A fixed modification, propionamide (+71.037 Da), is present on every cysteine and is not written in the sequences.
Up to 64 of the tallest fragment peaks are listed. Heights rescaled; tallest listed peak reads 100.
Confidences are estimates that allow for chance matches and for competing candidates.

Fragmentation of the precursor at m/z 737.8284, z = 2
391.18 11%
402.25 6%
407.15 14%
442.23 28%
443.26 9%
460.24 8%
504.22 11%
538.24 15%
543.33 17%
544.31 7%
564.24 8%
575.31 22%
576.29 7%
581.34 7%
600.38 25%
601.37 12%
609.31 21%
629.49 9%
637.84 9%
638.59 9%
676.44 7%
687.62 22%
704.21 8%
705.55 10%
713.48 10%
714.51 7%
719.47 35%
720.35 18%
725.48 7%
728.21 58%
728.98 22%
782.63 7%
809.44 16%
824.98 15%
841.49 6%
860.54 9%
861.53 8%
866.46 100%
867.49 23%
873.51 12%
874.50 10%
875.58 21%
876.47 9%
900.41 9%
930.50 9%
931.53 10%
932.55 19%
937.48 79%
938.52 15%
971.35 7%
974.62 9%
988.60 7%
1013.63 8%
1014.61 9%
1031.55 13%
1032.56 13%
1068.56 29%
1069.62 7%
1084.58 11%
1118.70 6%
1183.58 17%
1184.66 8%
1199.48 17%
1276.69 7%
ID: YGADMAGAYALDEK
Confidence: confident, 99%
Mods: none; Elemental formula: C64H95N15O23S; Cleavages seen: 9 of 13; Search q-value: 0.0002; Neutral mass: 1473.642 Da; Order taken from the database: Y1-A3, A8-Y9, E13-K14
What each peak is:
ion	m/z
y8	866.46
y9	937.48
y10	1068.56
y8 iso1	867.49
y5	575.31
b6	609.31
y11	1183.58
b12	1199.48
y7	809.44
y9 iso1	938.52
b5	538.24
b4	407.15
y4	504.22
b11	1084.58
y3	391.18
b9	900.41
y11 iso1	1184.66
b10	971.35
a6	581.34
y5 iso1	576.29
y10 iso1	1069.62

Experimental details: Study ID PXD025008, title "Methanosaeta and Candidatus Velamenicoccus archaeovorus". Differential ultracentrifugation (10 000 S and 100 S), protein extraction, SDS-PAGE with 10 slices per lane, in-gel trypsin digestion, C18 ZipTip cleanup, Easy-nLC II nano-HPLC with LTQ Orbitrap Velos MS/MS. Sample conditions: run type: fraction series; organism: Methanosaeta and Candidatus Velamenicoccus archaeovorus (enrichment culture); material: cells; medium: methanogenic medium with limonene as carbon source; extract: 10 000 S pellet (10kS cells); fraction: gel slice 04. For digestion, trypsin was used. Note that the data were acquired on LTQ Orbitrap Velos with CID fragmentation. Fragments were measured at unit resolution, so match them within 0.5 m/z.